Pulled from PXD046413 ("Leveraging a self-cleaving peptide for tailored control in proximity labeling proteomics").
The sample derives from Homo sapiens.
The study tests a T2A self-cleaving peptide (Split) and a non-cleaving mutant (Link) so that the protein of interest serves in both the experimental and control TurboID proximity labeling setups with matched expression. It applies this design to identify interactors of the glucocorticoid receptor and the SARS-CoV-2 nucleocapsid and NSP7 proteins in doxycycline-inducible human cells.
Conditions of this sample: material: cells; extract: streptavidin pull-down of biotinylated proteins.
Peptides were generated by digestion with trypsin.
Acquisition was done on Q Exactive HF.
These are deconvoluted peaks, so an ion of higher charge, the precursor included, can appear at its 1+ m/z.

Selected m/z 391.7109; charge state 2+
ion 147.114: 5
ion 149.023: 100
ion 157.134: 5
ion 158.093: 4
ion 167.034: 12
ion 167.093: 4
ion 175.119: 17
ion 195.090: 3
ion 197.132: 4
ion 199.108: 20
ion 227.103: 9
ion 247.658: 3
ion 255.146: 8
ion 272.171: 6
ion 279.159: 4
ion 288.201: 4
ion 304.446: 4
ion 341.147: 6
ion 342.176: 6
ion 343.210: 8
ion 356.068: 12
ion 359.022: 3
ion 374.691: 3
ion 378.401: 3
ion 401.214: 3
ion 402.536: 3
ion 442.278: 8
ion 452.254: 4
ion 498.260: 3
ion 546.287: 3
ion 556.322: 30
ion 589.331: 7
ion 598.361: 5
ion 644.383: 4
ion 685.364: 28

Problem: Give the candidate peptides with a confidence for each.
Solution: PENVAPR (0.99)

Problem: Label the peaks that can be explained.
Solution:
* 158.093 = y1-NH3
* 175.119 = y1
* 199.108 = a2
* 227.103 = b2
* 255.146 = y2-NH3
* 272.171 = y2
* 341.147 = b3
* 343.210 = y3
* 442.278 = y4
* 556.322 = y5
* 685.364 = y6

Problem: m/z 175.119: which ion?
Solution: At m/z 175.119 the ion is y1, which denotes the last residue (R), charge 1+.

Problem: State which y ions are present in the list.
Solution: y1, y2, y3, y4, y5 and y6.

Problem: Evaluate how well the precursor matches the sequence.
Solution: Using the theoretical m/z of 391.7114, one obtains an error of -1.3 ppm.